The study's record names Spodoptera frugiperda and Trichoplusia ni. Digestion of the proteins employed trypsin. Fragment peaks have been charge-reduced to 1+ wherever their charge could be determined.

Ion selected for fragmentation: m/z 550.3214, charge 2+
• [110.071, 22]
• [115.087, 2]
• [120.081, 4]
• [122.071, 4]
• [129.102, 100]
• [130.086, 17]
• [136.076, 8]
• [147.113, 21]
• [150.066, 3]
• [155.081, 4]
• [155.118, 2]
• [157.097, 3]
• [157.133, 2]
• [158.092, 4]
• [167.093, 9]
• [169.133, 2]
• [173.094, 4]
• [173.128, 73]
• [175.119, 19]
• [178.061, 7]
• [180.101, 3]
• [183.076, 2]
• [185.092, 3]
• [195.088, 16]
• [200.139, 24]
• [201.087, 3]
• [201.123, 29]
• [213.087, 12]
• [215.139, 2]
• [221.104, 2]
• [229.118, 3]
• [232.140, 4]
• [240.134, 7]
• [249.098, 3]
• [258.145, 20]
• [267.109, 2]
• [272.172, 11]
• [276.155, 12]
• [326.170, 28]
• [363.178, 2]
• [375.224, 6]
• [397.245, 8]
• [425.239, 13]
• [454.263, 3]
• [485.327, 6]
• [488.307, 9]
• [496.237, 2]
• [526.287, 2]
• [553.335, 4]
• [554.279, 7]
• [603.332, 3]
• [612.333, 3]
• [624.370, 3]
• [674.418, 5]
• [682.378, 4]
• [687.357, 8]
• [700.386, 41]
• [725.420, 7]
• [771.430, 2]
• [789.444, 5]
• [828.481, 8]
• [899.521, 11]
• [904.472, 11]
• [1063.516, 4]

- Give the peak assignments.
    129.102 y1-H2O
  173.128 a2
  700.386 y6
  201.123 b2
  326.170 internal-PDL
  147.113 y1
  258.145 y2-H2O
  130.086 y1-NH3
  425.239 internal-PDLV
  276.155 y2
  899.521 y8
  488.307 y4
  828.481 y7
  725.420 b7
  554.279 internal-PDLVE
  375.224 y3
  682.378 y6-H2O
  612.333 b6
  454.263 internal-KPDL
  603.332 y5

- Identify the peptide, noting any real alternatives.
  SLAKPDLVEK [99%]

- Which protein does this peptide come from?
  SFRICE_009650 (SFRICE_009650, A0A2H1WV81, Spodoptera frugiperda), residues 582 to 591 (shared; other genes: 1).

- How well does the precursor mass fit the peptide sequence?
  From the calculated m/z, 550.3215, an error of -0.2 ppm follows.

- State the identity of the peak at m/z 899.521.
  m/z 899.521 represents y8, namely the last 8 residues (AKPDLVEK), charge 1+.

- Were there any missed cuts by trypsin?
  Zero.